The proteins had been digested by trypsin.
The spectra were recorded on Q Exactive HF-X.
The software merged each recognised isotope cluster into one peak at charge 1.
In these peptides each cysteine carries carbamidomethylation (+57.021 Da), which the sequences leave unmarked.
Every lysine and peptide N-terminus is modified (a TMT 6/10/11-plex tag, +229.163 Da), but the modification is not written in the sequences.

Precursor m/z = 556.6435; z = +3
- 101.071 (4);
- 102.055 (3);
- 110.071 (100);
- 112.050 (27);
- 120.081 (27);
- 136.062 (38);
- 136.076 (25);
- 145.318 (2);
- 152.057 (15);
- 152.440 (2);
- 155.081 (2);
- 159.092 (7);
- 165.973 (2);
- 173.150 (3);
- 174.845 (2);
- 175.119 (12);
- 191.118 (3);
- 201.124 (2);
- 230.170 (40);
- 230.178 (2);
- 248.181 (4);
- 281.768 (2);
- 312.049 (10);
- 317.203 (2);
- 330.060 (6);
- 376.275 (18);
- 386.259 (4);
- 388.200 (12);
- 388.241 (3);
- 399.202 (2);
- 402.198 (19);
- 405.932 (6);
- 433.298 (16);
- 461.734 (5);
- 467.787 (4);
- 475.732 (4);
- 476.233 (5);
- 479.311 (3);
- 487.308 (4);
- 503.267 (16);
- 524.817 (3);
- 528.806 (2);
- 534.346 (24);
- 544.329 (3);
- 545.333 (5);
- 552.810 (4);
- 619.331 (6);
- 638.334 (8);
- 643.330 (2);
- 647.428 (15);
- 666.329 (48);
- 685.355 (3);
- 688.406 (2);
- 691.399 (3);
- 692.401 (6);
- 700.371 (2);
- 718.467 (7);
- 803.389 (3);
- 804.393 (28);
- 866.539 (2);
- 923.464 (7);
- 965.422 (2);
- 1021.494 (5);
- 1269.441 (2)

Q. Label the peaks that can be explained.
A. 376.275 y1 +K | 433.298 y2 +G | 534.346 y3 +T | 647.428 y4 +L | 718.467 y5 +A | 503.267 b3 +EGS | 666.329 b4 +Y | 803.389 b5 +H | 402.198 b5 2+ | 475.732 b6 2+ +F | 1021.494 b7 +A | 388.241 a2 | 638.334 a4 | 102.055 immonium E | 110.071 immonium H | 120.081 immonium F | 136.076 immonium Y | 230.170 whole tag | 476.233 b6 2+ 13C

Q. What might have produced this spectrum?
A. EGSYHFALTGK (0.99)

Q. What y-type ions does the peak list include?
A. y1, y2, y3, y4 and y5.

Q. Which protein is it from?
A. Probable cation-transporting ATPase 13A4 (ATP13A4, Q4VNC1), residues 788 to 798.